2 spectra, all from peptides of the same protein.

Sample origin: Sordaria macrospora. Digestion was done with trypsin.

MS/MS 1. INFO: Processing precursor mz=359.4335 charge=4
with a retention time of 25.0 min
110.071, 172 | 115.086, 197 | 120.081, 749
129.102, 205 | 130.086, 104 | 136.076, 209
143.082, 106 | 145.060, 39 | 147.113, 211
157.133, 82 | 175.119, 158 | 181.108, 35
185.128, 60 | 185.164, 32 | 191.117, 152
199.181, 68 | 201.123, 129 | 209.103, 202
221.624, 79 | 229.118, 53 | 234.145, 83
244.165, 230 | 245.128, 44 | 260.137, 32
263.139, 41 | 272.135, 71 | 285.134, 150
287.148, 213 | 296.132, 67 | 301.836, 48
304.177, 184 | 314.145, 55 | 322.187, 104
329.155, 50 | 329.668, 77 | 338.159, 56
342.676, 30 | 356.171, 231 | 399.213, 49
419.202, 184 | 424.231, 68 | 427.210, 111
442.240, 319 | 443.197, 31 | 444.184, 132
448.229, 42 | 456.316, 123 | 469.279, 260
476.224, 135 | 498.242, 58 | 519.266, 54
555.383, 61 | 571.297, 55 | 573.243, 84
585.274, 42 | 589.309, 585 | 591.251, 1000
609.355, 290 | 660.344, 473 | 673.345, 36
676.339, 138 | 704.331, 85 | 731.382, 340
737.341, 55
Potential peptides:
1. FRN[Deamidated]GDLAAFHASK	confident
Annotation:
- b5+, 591.25
- imm(F), 120.08
- y5+, 589.31
- y6+, 660.34
- y7+, 731.38
- y4+, 442.24
- internal AFH, 356.17
- b2-NH3+, 287.15
- y1+, 147.11
- y1-H2O+, 129.10
- internal HA, 209.10
- internal AA-CO, 115.09
- b2+, 304.18
- b3+, 419.20
- imm(H), 110.07
- internal FH, 285.13
- a6+, 676.34
- b4+, 476.22
- internal RN[Deamidated]GD, 444.18
- internal DL-CO, 201.12
- internal AAFH, 427.21
- internal AA, 143.08
- y1-NH3+, 130.09
- b6+, 704.33
- b5-H2O+, 573.24
- y2+, 234.15
- internal LA-CO, 157.13
- y4++, 221.62
- internal RN[Deamidated], 272.14
- y4-H2O+, 424.23
- b5++, 296.13
- internal LA, 185.13
- y5-H2O+, 571.30
- internal DL, 229.12
- internal RN[Deamidated]G, 329.16
- a4+, 448.23
- internal HA-CO, 181.11

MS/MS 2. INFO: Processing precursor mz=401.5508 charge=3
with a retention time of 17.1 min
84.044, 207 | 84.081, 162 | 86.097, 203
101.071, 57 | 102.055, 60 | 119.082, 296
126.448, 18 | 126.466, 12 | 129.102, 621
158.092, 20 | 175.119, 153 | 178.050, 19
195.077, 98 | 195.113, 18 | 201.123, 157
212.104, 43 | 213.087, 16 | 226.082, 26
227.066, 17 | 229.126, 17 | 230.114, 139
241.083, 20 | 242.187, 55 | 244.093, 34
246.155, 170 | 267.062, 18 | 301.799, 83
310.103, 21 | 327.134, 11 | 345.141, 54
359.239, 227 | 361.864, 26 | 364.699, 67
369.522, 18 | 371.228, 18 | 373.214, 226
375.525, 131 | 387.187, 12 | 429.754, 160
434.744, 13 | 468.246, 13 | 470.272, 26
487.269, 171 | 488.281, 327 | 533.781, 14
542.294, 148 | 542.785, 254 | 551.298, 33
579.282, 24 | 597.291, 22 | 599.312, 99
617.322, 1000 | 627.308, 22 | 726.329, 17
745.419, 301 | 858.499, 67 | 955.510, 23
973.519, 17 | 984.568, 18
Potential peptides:
1. TQDLKEELAR	confident
Annotation:
- y5+, 617.32
- y4+, 488.28
- y6+, 745.42
- y9-NH3++, 542.79
- y3+, 359.24
- y6++, 373.21
- imm(E-H2O), 84.04
- imm(L/I), 86.10
- y8++, 487.27
- y2+, 246.16
- imm(K-NH3), 84.08
- y7++, 429.75
- y1+, 175.12
- y9-H2O++, 542.29
- b2+, 230.11
- y5-H2O+, 599.31
- y6-NH3++, 364.70
- y7+, 858.50
- imm(E), 102.06
- imm(Q), 101.07
- internal LK, 242.19
- b3+, 345.14
- b2-H2O+, 212.10
- internal QD, 244.09
- y9++, 551.30
- y4-H2O+, 470.27
- y8-H2O+, 955.51
- y1-NH3+, 158.09
- internal LKE, 371.23
- y8+, 973.52
- y2-NH3+, 229.13
- b2-NH3+, 213.09
- internal KEE, 387.19
- b3-H2O+, 327.13

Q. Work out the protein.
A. Uncharacterized protein (SMACR_05524, A0A8S8ZZB1).

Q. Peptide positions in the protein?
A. FRNGDLAAFHASK (85-97), TQDLKEELAR (158-167).

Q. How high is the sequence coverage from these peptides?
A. They cover 7% of the protein, 23 of its 314 residues.